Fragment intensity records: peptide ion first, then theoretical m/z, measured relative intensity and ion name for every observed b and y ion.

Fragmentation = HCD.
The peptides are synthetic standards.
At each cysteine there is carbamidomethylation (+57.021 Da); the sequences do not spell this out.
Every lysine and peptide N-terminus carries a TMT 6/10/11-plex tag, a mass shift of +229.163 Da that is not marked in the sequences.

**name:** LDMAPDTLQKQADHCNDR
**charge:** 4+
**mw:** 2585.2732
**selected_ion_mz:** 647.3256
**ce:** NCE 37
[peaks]
(175.119 39) [y1] / (343.254 6) [b1] / (351.143 15) [y5++] / (404.189 5) [y3] / (444.175 3) [y7++] / (458.281 69) [b2] / (500.911 4) [y10+++] / (564.219 18) [y4] / (572.288 7) [y12+++] / (589.322 75) [b3] /
(642.981 12) [y14+++] / (660.359 100) [b4] / (686.833 26) [y9++] / (701.278 51) [y5] / (750.862 25) [y10++] / (786.447 9) [b10++] / (804.728 2) [b17+++] / (807.404 15) [y11++] / (816.305 15) [y6] / (857.928 11) [y12++] /
(872.439 26) [b6] / (887.342 11) [y7] / (915.442 10) [y13++] / (943.508 11) [b13++] / (963.968 16) [y14++] / (973.486 14) [b7] / (1015.401 5) [y8]

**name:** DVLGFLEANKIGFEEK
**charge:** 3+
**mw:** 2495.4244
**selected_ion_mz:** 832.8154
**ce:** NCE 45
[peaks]
(345.197 100) [b1] / (376.276 22) [y1] / (444.266 43) [b2] / (505.318 16) [y2] / (557.350 22) [b3] / (614.371 36) [b4] / (634.361 8) [y3] / (747.440 3) [y9++] / (761.440 25) [b5] / (773.456 5) [b10++] /
(781.429 7) [y4] / (811.961 3) [y10++] / (838.451 25) [y5] / (874.524 12) [b6] / (951.535 9) [y6] / (970.548 3) [y13++] / (1003.566 14) [b7] / (1074.603 6) [b8] / (1188.646 3) [b9]

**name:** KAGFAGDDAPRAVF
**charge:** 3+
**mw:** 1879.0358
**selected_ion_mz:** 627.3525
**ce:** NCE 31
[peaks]
(166.086 8) [y1] / (294.218 5) [b1++] / (329.736 3) [b2++] / (358.247 7) [b3++] / (431.781 15) [b4++] / (467.300 17) [b5++] / (492.293 5) [y4] / (495.810 12) [b6++] / (553.324 62) [b7++] / (589.346 7) [y5] /
(610.837 100) [b8++] / (646.356 21) [b9++] / (660.383 55) [y6] / (775.410 24) [y7] / (890.437 4) [y8] / (947.458 6) [y9] / (1018.495 5) [y10]

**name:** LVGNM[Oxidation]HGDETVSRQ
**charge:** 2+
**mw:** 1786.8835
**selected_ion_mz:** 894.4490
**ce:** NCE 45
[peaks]
(147.076 11) [y1] / (303.178 13) [y2] / (343.254 100) [b1] / (390.210 7) [y3] / (442.323 30) [b2] / (489.278 15) [y4] / (499.344 25) [b3] / (590.326 17) [y5] / (613.387 53) [b4] / (719.368 38) [y6] /
(834.395 5) [y7] / (891.417 12) [y8] / (1028.476 12) [y9]

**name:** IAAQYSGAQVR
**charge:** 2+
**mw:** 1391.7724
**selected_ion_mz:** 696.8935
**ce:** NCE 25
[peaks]
(175.119 43) [y1] / (274.187 3) [y2] / (343.254 100) [b1] / (414.291 46) [b2] / (485.328 24) [b3] / (530.305 7) [y5] / (613.387 25) [b4] / (617.337 15) [y6] / (776.450 12) [b5] / (780.400 14) [y7] /
(863.482 6) [b6] / (908.458 11) [y8] / (979.496 17) [y9] / (991.541 7) [b8] / (1050.533 42) [y10] / (1119.600 8) [b9] / (1218.668 8) [b10]

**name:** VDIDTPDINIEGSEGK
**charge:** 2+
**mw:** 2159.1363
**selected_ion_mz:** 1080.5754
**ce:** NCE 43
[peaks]
(329.239 29) [b1] / (376.276 13) [y1] / (433.297 29) [y2] / (444.266 100) [b2] / (557.350 9) [b3] / (562.340 6) [y3] / (649.372 4) [y4] / (672.377 46) [b4] / (706.393 12) [y5] / (773.424 7) [b5] /
(835.436 6) [y6] / (948.520 2) [y7] / (985.504 10) [b7] / (1062.563 2) [y8] / (1098.588 1) [b8] / (1175.647 2) [y9] / (1212.631 2) [b9]

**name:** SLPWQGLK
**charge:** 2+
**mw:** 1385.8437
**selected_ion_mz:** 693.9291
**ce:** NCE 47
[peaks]
(317.202 100) [b1] / (376.276 32) [y1] / (430.286 31) [b2] / (489.360 7) [y2] / (527.339 2) [b3] / (546.381 21) [y3] / (674.440 10) [y4] / (713.418 4) [b4] / (841.477 2) [b5] / (860.519 3) [y5] /
(898.498 2) [b6] / (957.572 5) [y6]

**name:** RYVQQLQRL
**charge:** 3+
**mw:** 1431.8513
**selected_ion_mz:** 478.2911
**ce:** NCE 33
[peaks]
(132.102 13) [y1] / (193.639 30) [b1++] / (275.171 13) [b2++] / (288.203 20) [y2] / (324.705 17) [b3++] / (386.271 6) [b1] / (388.734 40) [b4++] / (416.262 83) [y3] / (452.764 100) [b5++] / (509.306 73) [b6++] /
(529.346 82) [y4] / (573.335 65) [b7++] / (648.403 15) [b3] / (657.404 60) [y5] / (776.462 5) [b4] / (785.463 23) [y6] / (884.531 7) [y7] / (904.520 5) [b5] / (1047.595 4) [y8]

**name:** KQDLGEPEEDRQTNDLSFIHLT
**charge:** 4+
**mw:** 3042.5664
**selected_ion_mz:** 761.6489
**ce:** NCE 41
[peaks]
(233.150 2) [y2] / (294.218 4) [b1++] / (358.247 3) [b2++] / (370.208 10) [y3] / (415.760 64) [b3++] / (472.302 7) [b4++] / (500.813 10) [b5++] / (565.335 45) [b6++] / (585.981 3) [b11+++] / (587.428 6) [b1] /
(613.861 3) [b7++] / (628.667 2) [b12+++] / (662.350 2) [b13+++] / (678.382 9) [b8++] / (700.364 5) [b14+++] / (738.706 100) [b15+++] / (742.904 7) [b9++] / (776.401 24) [b16+++] / (800.417 18) [b10++] / (805.411 35) [b17+++] /
(830.514 14) [b3] / (854.434 3) [b18+++] / (878.468 2) [b11++] / (943.598 2) [b4] / (1000.619 2) [b5] / (1050.042 3) [b14++] / (1107.556 18) [b15++] / (1129.662 9) [b6] / (1164.098 5) [b16++] / (1207.614 12) [b17++] /
(1281.148 3) [b18++] / (1599.827 2) [b10]